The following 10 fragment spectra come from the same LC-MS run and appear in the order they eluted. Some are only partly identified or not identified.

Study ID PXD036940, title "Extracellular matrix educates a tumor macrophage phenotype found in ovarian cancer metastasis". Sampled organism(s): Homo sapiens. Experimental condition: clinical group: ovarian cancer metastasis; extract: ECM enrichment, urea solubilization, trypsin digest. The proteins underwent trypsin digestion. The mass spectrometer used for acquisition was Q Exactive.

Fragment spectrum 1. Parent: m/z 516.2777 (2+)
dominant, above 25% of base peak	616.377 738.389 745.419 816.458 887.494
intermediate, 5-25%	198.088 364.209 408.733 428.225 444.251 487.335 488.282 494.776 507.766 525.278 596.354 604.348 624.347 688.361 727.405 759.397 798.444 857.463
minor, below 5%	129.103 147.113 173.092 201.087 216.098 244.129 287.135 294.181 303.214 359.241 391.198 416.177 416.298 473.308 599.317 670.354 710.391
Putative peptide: (carb)-TAAEEALRK (prob. 0.85)
Theoretical neutral mass: 1030.5407 Da | Explained intensity: 69% | Source protein: Laminin subunit gamma-1 (LAMC1, P11047)
Ion assignments: 129.103 y1-H2O | 147.113 y1 | 173.092 AE-CO internal | 198.088 b2-H2O | 201.087 AE internal | 216.098 b2 | 287.135 b3 | 303.214 y2 | 364.209 y6-H2O^2+ | 408.733 y7^2+ | 416.177 b4 | 416.298 y3 | 444.251 y8^2+ | 487.335 y4 | 507.766 precursor-NH3^2+ | 616.377 y5 | 727.405 y6-H2O | 745.419 y6 | 798.444 y7-H2O | 816.458 y7 | 887.494 y8

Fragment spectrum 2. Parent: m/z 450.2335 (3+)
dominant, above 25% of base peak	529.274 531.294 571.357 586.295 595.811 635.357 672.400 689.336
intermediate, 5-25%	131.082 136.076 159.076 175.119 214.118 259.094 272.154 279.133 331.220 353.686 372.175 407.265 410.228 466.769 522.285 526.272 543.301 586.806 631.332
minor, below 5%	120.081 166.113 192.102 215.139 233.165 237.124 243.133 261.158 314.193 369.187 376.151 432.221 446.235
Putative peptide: SAEELIYPDRR (prob. 0.99)
Theoretical neutral mass: 1347.6783 Da | Explained intensity: 56% | Source protein: Procollagen-lysine,2-oxoglutarate 5-dioxygenase 1 (PLOD1, Q02809) | Cleavage: one end was not made by the enzyme
Ion assignments: 131.082 a2 | 136.076 immonium Y | 159.076 b2 | 166.113 y2^2+ | 175.119 y1 | 215.139 EL-CO internal | 243.133 EL internal | 259.094 EE internal | 272.154 y4^2+ | 314.193 y2-NH3 | 331.220 y2 | 353.686 y5^2+ | 369.187 PDR internal | 372.175 EEL internal | 376.151 YPD internal | 410.228 y6^2+ | 466.769 y7^2+ | 522.285 y8-H2O^2+ | 526.272 y4-NH3 | 531.294 y8^2+ | 543.301 y4 | 586.806 y9-H2O^2+ | 595.811 y9^2+ | 631.332 y10^2+ | 689.336 y5-NH3

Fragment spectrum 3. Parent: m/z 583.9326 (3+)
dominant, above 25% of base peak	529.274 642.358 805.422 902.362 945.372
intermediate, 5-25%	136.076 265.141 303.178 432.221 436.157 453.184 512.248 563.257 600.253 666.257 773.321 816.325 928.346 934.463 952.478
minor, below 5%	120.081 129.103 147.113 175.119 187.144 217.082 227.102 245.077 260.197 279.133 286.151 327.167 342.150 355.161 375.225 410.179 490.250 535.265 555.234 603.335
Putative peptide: (carb)-HSGQFTDEYLPEQR (prob. 0.85)
Theoretical neutral mass: 1748.7754 Da | Explained intensity: 77% | Source protein: Nidogen-2 (NID2, Q14112)
Ion assignments: 120.081 immonium F | 136.076 immonium Y | 175.119 y1 | 217.082 TD internal | 227.102 PE internal | 245.077 DE internal | 265.141 y4^2+ | 286.151 y2-NH3 | 303.178 y2 | 342.150 b6-H2O^2+ | 355.161 PEQ internal | 432.221 y3 | 436.157 b4-NH3 | 453.184 b4 | 512.248 y4-NH3 | 529.274 y4 | 600.253 b5 | 642.358 y5 | 805.422 y6 | 816.325 b7 | 928.346 b8-NH3 | 934.463 y7 | 945.372 b8

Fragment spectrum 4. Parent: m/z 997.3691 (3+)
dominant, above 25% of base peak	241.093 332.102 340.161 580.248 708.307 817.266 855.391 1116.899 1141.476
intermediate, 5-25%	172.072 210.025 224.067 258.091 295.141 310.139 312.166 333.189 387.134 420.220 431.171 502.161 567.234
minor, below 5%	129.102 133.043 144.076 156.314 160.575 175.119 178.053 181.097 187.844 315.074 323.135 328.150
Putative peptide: (carb)-QC(cam)VPTEPC(cam)EDAEDDC(cam)GNDFQC(cam)STGR (prob. 0.40)
Ion assignments: 133.043 immonium C(cam) | 144.076 a1 | 172.072 b1 | 175.119 y1 | 258.091 PC(cam) internal | 310.139 PTE-H2O internal | 315.074 b2-NH3 | 328.150 PTE internal | 332.102 b2 | 333.189 y3 | 387.134 EPC(cam) internal | 420.220 y4 | 431.171 b3 | 502.161 PC(cam)ED internal | 580.248 y5 | 708.307 y6 | 855.391 y7 | 1116.899 y19^2+ | 1141.476 y10

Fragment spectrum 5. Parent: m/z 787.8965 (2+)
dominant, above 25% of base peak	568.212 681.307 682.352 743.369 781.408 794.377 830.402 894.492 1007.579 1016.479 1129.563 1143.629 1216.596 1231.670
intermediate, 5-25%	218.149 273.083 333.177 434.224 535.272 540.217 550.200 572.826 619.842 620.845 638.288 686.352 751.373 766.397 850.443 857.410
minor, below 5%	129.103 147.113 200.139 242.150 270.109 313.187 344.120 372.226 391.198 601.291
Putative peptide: (carb)-NDASHLLVFTTDAK (prob. 0.90)
Theoretical neutral mass: 1573.7736 Da | Explained intensity: 45% | Source protein: Integrin beta-3 (ITGB3, P05106)
Ion assignments: 129.103 y1-H2O | 147.113 y1 | 200.139 y2-H2O | 218.149 y2 | 273.083 b2 | 333.177 y3 | 344.120 b3 | 434.224 y4 | 535.272 y5 | 540.217 a5 | 550.200 b5-H2O | 568.212 b5 | 572.826 y10^2+ | 781.408 y7 | 794.377 b7 | 894.492 y8 | 1007.579 y9 | 1231.670 y11

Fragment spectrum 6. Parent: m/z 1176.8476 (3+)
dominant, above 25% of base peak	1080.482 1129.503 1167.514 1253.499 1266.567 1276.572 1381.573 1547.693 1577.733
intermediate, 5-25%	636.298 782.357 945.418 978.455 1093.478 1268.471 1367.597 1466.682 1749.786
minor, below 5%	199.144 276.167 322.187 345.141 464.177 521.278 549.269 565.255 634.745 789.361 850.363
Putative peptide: NPC(cam)HNGGLC(cam)EEISQ(deam)EVRGDVFPSYTC(cam)TC(cam)LK (prob. 0.80) or NPC(cam)HNGGLC(cam)EEISQEVRGDVFPSYTC(cam)TC(cam)LK picked at isotope +1 (prob. 0.10)
The 1 Da shift has two readings: isotope or deamidation.
Source protein: Lactadherin (MFGE8, Q08431)
Ion assignments (best match): 521.278 y4 | 565.255 y9^2+ | 634.745 b11^2+ | 782.357 y6 | 850.363 b8 | 945.418 y7 | 1129.503 y9 | 1268.471 b11 | 1276.572 y10 | 1381.573 b12 | 1547.693 y13

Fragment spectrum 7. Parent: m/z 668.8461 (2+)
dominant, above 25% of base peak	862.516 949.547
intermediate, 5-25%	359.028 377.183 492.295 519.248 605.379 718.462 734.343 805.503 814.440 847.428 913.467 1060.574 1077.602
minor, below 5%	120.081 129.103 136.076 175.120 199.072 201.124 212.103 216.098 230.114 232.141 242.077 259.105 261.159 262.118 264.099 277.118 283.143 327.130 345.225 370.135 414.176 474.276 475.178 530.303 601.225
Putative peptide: (carb)-DTQSGSLLFIGR (prob. 0.85)
Theoretical neutral mass: 1335.6783 Da | Explained intensity: 71% | Source protein: Serpin H1 (SERPINH1, P50454)
Ion assignments: 120.081 immonium F | 175.120 y1 | 201.124 SL internal | 212.103 TQ-H2O internal | 216.098 QS internal | 230.114 TQ internal | 232.141 y2 | 242.077 b2-H2O | 261.159 LF internal | 345.225 y3 | 370.135 b3-H2O | 475.178 b4 | 492.295 y4 | 530.303 y10-H2O^2+ | 601.225 b6-H2O | 605.379 y5 | 718.462 y6 | 805.503 y7 | 862.516 y8 | 949.547 y9 | 1060.574 y10-NH3 | 1077.602 y10

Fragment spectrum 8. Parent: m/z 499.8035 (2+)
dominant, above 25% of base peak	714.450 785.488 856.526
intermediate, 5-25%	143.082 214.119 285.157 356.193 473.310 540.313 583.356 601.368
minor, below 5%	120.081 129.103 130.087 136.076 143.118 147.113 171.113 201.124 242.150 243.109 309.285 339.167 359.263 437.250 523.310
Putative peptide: (carb)-VAALQNLVK (prob. 0.75)
Ion assignments: 129.103 y1-H2O | 130.087 y1-NH3 | 143.082 b1 | 147.113 y1 | 214.119 b2 | 242.150 LQ internal | 243.109 QN internal | 285.157 b3 | 356.193 LQN internal | 359.263 y3 | 473.310 y4 | 601.368 y5 | 714.450 y6 | 785.488 y7 | 856.526 y8

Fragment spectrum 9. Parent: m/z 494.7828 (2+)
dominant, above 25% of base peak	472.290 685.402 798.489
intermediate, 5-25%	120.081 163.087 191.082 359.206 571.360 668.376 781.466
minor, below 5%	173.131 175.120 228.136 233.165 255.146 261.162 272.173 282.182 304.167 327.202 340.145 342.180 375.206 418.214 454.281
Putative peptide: (carb)-FLNVLSPR (prob. 0.90)
Theoretical neutral mass: 987.5502 Da | Explained intensity: 96% | Source protein: Insulin-like growth factor-binding protein 3 (IGFBP3, P17936)
Ion assignments: 120.081 immonium F | 163.087 a1 | 175.120 y1 | 191.082 b1 | 228.136 y4-NH3^2+ | 255.146 y2-NH3 | 272.173 y2 | 304.167 b2 | 327.202 LNV internal | 342.180 y3-NH3 | 359.206 y3 | 418.214 b3 | 454.281 y4-H2O | 472.290 y4 | 571.360 y5 | 668.376 y6-NH3 | 685.402 y6 | 781.466 y7-NH3 | 798.489 y7

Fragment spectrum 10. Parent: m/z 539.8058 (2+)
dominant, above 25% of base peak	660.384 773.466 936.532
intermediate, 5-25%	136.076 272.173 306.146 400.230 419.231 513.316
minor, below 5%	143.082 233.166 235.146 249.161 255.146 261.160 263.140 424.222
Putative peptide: (carb)-VYLFLQPR (prob. 0.85)
Theoretical neutral mass: 1077.5971 Da | Explained intensity: 98% | Source protein: Integrin alpha-IIb (ITGA2B, P08514)
Ion assignments: 136.076 immonium Y | 143.082 b1 | 233.166 LF-CO internal | 255.146 y2-NH3 | 261.160 LF internal | 272.173 y2 | 306.146 b2 | 400.230 y3 | 419.231 b3 | 424.222 YLF internal | 513.316 y4 | 660.384 y5 | 773.466 y6 | 936.532 y7